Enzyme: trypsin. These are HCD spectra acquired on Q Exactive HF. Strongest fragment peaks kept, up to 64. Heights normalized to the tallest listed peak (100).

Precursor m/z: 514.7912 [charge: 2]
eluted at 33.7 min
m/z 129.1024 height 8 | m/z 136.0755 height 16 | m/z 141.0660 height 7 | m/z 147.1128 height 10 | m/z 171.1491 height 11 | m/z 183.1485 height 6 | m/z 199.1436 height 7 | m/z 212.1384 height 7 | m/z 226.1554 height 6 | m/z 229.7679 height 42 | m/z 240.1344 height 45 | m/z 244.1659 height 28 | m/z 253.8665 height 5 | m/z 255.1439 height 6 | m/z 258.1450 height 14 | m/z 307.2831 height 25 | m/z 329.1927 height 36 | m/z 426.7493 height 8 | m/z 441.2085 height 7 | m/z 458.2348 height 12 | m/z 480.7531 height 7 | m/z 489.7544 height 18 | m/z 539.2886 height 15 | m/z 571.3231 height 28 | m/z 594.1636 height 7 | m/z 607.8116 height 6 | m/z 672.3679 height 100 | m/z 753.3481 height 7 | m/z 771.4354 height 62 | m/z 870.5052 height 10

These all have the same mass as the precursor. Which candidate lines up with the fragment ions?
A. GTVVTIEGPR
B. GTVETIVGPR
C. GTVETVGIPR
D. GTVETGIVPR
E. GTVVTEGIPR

A.

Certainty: firm
Peaks accounted for:
141.0660  b2-18
171.1491  internal VV-28
199.1436  internal VV
240.1344  b3-18
255.1439  y2-17
258.1450  b3
329.1927  y3
426.7493  y8-18(2+)
441.2085  y4-17
458.2348  y4
571.3231  y5
672.3679  y6
771.4354  y7
870.5052  y8